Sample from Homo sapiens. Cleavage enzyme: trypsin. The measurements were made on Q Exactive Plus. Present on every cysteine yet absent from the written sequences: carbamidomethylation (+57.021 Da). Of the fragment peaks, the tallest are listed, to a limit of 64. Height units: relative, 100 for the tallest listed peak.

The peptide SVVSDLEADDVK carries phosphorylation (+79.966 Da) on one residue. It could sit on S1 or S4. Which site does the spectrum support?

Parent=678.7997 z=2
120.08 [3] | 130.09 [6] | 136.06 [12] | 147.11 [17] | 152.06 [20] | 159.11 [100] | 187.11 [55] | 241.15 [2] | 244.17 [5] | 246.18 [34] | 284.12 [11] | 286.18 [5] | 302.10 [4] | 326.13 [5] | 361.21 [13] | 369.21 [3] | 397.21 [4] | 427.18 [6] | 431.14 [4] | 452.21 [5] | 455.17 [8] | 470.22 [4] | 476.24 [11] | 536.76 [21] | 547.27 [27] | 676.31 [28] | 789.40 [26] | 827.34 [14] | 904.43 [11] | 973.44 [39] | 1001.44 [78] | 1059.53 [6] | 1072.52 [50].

b(2) at 187.11 and b(3) at 286.18 can be matched with the modification on S4, but not with it on S1. The site is S4, and the peptide is written SVVS[+79.9663]DLEADDVK.

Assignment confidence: 99%
Matched peaks:
y(1)-NH3: 130.09
y(1): 147.11
a(2): 159.11
b(2): 187.11
y(2): 246.18
b(3): 286.18
int(ADD): 302.10
y(3): 361.21
int(EADD): 431.14
b(5)-H3PO4: 470.22
y(4): 476.24
y(10)-H3PO4++: 536.76
y(5): 547.27
y(6): 676.31
y(7): 789.40
y(8): 904.43
y(9)-H3PO4: 973.44
y(10)-H3PO4: 1072.52